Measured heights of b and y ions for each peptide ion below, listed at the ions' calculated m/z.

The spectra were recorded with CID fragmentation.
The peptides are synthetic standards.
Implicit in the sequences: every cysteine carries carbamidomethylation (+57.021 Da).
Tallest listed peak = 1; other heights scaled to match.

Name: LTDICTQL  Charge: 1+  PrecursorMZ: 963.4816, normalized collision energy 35
330.166 <0.04> = b3
361.208 <0.03> = y3
443.250 <0.09> = b4
521.239 <0.30> = y4
603.281 <0.27> = b5
634.323 <0.07> = y5
704.328 <0.26> = b6
749.350 <0.04> = y6
832.387 <1.00> = b7
850.398 <0.04> = y7

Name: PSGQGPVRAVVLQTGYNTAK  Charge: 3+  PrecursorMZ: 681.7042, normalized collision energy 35
218.150 <0.02> = y2
242.114 <0.07> = b3
319.198 <0.04> = y3
327.166 <0.03> = y6++
370.172 <0.17> = b4
377.690 <0.02> = y7++
390.212 <0.12> = b8++
425.730 <0.43> = b9++
427.194 <0.08> = b5
433.241 <0.22> = y4
441.719 <0.06> = y8++
475.264 <0.82> = b10++
498.261 <0.10> = y9++
524.799 <0.97> = b11++
547.796 <0.04> = y10++
581.341 <0.80> = b12++
596.304 <0.18> = y5
597.330 <0.09> = y11++
623.315 <0.07> = b7
632.848 <0.03> = y12++
645.370 <0.79> = b13++
653.325 <0.85> = y6
695.894 <0.23> = b14++
710.899 <0.08> = y13++
724.404 <0.09> = b15++
754.373 <1.00> = y7
779.416 <0.08> = b8
805.936 <0.07> = b16++
808.960 <0.35> = y15++
837.470 <0.78> = y16++
850.453 <0.11> = b9
862.958 <0.06> = b17++
882.432 <0.67> = y8
901.500 <0.17> = y17++
913.481 <0.10> = b18++
930.010 <0.94> = y18++
949.000 <0.04> = b19++
949.521 <0.38> = b10
973.526 <0.65> = y19++
995.516 <0.54> = y9
1048.590 <0.34> = b11
1094.584 <0.38> = y10
1161.674 <0.12> = b12
1193.652 <0.03> = y11
1264.690 <0.01> = y12
1289.732 <0.01> = b13

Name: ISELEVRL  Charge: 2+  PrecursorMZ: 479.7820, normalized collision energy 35
201.123 <0.38> = b2
288.203 <0.32> = y2
330.166 <0.22> = b3
379.724 <0.10> = y6++
387.271 <0.49> = y3
414.235 <0.64> = b7++
423.240 <0.11> = y7++
443.250 <0.33> = b4
516.314 <0.75> = y4
572.293 <0.16> = b5
629.398 <0.64> = y5
671.361 <0.09> = b6
758.441 <1.00> = y6
827.462 <0.20> = b7
845.473 <0.47> = y7

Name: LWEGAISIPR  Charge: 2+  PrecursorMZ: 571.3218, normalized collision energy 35
175.119 <0.02> = y1
272.172 <0.53> = y2
300.171 <0.51> = b2
385.256 <0.22> = y3
421.740 <0.01> = y8++
429.213 <0.18> = b3
472.288 <0.52> = y4
486.235 <0.13> = b4
514.780 <0.10> = y9++
557.272 <0.21> = b5
585.372 <0.35> = y5
656.409 <0.07> = y6
670.356 <0.31> = b6
713.430 <0.49> = y7
757.388 <0.14> = b7
842.473 <1.00> = y8
870.472 <0.15> = b8

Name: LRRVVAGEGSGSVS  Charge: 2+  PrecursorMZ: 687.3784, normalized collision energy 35
270.192 <0.03> = b2
349.172 <0.01> = y4
376.748 <0.08> = b7++
426.294 <0.08> = b3
441.269 <0.74> = b8++
469.780 <0.07> = b9++
493.225 <0.04> = y6
513.296 <0.09> = b10++
525.362 <0.03> = b4
541.807 <0.13> = b11++
552.786 <0.05> = y12++
585.323 <0.52> = b12++
622.268 <0.07> = y7
624.430 <0.09> = b5
630.836 <0.09> = y13++
634.857 <1.00> = b13++
679.289 <0.16> = y8
695.468 <0.02> = b6
750.326 <0.05> = y9
752.489 <0.05> = b7
849.395 <0.02> = y10
881.532 <0.11> = b8
938.553 <0.01> = b9
948.463 <0.01> = y11
1104.564 <0.13> = y12
1169.639 <0.02> = b12

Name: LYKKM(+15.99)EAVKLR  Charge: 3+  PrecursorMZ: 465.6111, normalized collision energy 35
175.119 <0.24> = y1
258.187 <0.03> = y4++
277.155 <0.09> = b2
288.203 <0.09> = y2
293.705 <0.12> = y5++
340.694 <0.03> = b5++
358.227 <0.06> = y6++
405.250 <0.09> = b3
416.298 <0.24> = y3
431.744 <0.12> = y7++
440.733 <0.09> = b7++
490.268 <0.06> = b8++
495.792 <0.47> = y8++
515.366 <0.21> = y4
533.345 <0.03> = b4
554.315 <0.06> = b9++
559.839 <1.00> = y9++
586.404 <0.06> = y5
610.857 <0.03> = b10++
641.371 <0.47> = y10++
715.446 <0.03> = y6
809.423 <0.03> = b6

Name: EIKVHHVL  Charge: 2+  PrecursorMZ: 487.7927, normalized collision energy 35
231.170 <0.16> = y2
243.134 <0.05> = b2
366.729 <0.21> = y6++
368.229 <0.26> = y3
371.229 <0.02> = b3
372.711 <0.12> = b6++
422.245 <1.00> = b7++
423.271 <0.51> = y7++
470.297 <0.23> = b4
505.288 <0.19> = y4
604.357 <0.14> = y5
607.356 <0.12> = b5
732.452 <0.14> = y6
744.415 <0.09> = b6

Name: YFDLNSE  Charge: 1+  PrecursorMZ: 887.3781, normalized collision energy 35
311.139 <0.13> = b2
349.135 <0.09> = y3
426.166 <0.81> = b3
462.219 <0.07> = y4
539.250 <0.37> = b4
577.246 <0.23> = y5
653.293 <1.00> = b5
724.315 <0.04> = y6
740.325 <0.76> = b6

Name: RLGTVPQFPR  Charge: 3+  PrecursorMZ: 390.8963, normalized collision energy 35
264.169 <0.02> = b5++
272.172 <0.02> = y2
312.695 <0.03> = b6++
322.679 <1.00> = y5++
372.214 <0.02> = y6++
376.724 <0.09> = b7++
419.240 <0.08> = y3
428.262 <0.06> = b4
450.259 <0.03> = b8++
527.330 <0.47> = b5
547.299 <0.03> = y4
644.352 <0.10> = y5

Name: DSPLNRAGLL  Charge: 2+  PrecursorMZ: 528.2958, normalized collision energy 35
245.186 <0.02> = y2
302.207 <0.01> = y3
373.245 <0.03> = y4
406.206 <0.01> = b8++
413.203 <0.02> = b4
427.266 <1.00> = y8++
462.749 <0.38> = b9++
470.782 <0.04> = y9++
643.389 <0.07> = y6
683.347 <0.05> = b6
754.384 <0.04> = b7
756.473 <0.02> = y7
811.406 <0.03> = b8
853.525 <0.05> = y8
924.490 <0.04> = b9